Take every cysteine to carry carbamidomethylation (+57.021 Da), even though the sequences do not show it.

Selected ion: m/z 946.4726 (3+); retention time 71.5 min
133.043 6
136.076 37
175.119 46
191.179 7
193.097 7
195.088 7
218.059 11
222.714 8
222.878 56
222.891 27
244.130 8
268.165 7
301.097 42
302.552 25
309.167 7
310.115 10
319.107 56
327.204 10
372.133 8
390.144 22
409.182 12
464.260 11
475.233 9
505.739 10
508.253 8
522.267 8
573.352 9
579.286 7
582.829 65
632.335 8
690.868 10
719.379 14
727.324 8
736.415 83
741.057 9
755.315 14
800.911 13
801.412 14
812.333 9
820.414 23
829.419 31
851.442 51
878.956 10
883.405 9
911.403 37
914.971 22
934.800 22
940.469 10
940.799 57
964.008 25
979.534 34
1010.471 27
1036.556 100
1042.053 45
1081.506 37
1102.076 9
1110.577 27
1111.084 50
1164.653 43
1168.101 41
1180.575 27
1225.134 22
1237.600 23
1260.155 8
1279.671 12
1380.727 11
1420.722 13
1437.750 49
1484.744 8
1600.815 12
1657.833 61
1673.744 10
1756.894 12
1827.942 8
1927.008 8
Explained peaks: 175.119 -> y1, 573.352 -> y4, 736.415 -> y5, 851.442 -> y6, 979.534 -> y7, 1036.556 -> y8, 1164.653 -> y9, 582.829 -> y9++, 1279.671 -> y10, 1380.727 -> y11, 690.868 -> y11++, 1437.750 -> y12, 719.379 -> y12++, 1600.815 -> y13, 800.911 -> y13++, 1657.833 -> y14, 829.419 -> y14++, 1756.894 -> y15, 878.956 -> y15++, 1827.942 -> y16, 1927.008 -> y17, 964.008 -> y17++, 1042.053 -> y19++, 1110.577 -> y20++, 1168.101 -> y21++, 1260.155 -> y23++, 218.059 -> b2, 319.107 -> b3, 390.144 -> b4, 755.315 -> b7, 812.333 -> b8, 911.403 -> b9, 1010.471 -> b10, 505.739 -> b10++, 1081.506 -> b11, 1180.575 -> b12, 1237.600 -> b13, 1673.744 -> b17, 1420.722 -> y12-NH3, 820.414 -> y14-H2O++, 1102.076 -> y20-NH3++, 301.097 -> b3-H2O, 372.133 -> b4-H2O, 133.043 -> a1, 727.324 -> a7, 883.405 -> a9, 940.469 -> parent-H2O+++, 940.799 -> parent-NH3+++, 195.088 -> int. HG, 244.130 -> int. DK, 310.115 -> int. DHG, 327.204 -> int. GVVA, 409.182 -> int. DHGV, 136.076 -> Y immonium, 801.412 -> y13++ isotope, 1111.084 -> y20++ isotope
Leading candidate: CGTALDHGVVAVGYGTDKGKDYWIVR (0.99)
Modified residues: only the fixed ones; Explained intensity: 84%; Bonds covered: 22 of 25; Precursor neutral mass: 2836.396 Da

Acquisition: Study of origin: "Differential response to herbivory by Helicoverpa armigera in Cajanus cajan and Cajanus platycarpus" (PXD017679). Taxonomy: Cajanus cajan. Leaf protein extraction, FASP digestion with trypsin, C18 stage-tip cleanup, LC-MS/MS on Q Exactive HF. Digestion protease: trypsin. These spectra were measured on Q Exactive HF.